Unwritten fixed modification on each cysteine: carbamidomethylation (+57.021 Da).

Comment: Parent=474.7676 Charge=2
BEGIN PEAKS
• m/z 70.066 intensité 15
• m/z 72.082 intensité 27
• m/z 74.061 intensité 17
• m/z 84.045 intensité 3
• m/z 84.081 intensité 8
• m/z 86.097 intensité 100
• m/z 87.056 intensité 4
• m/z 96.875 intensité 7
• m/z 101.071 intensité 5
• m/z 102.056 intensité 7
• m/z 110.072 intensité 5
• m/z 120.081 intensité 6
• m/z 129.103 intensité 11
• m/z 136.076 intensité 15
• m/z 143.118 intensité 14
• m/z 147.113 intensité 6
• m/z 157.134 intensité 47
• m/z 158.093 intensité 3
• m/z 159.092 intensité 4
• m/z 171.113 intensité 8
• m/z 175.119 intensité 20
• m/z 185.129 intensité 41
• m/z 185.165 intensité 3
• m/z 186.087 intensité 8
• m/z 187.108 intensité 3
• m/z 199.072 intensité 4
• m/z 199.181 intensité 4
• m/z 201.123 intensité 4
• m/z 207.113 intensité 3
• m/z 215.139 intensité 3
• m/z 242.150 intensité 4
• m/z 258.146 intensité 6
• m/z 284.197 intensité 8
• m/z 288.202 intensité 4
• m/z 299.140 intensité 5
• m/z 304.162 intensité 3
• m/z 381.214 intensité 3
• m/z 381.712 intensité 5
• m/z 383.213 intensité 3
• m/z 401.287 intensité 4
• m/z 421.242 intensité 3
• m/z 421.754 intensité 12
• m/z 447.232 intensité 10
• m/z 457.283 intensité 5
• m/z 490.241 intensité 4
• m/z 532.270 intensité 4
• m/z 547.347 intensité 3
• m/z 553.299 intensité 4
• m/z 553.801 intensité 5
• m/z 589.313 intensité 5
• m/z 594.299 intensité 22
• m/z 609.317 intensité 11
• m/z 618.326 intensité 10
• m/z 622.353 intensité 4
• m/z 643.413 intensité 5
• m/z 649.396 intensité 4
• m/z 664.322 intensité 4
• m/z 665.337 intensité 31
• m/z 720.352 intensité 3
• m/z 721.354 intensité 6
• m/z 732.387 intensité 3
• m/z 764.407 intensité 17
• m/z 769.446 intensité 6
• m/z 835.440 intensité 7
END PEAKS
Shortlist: {"IAVAFSQGR": "very strong, 99%"}
Matched intensity: 59% | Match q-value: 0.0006 | Precursor neutral mass: 947.521 Da | Stretches of unproven order: S6-G8
Interpreted peaks: 72.082 is immonium V, 84.045 is immonium Q-NH3, 86.097 is immonium L/I, 101.071 is immonium Q, 120.081 is immonium F, 143.118 is int(AV-CO), 157.134 is a2, 158.093 is y1-NH3, 171.113 is int(AV), 175.119 is y1, 185.129 is b2, 186.087 is int(QG), 242.150 is int(AVA), 284.197 is b3, 447.232 is y4, 594.299 is y5, 665.337 is y6, 764.407 is y7, 835.440 is y8

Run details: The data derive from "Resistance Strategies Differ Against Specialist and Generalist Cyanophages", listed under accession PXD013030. Conditions of this sample: organism: Synechococcus; treatment: cyanophage infection. Proteins were proteolysed with trypsin. Recorded with HCD fragmentation (instrument: Q Exactive).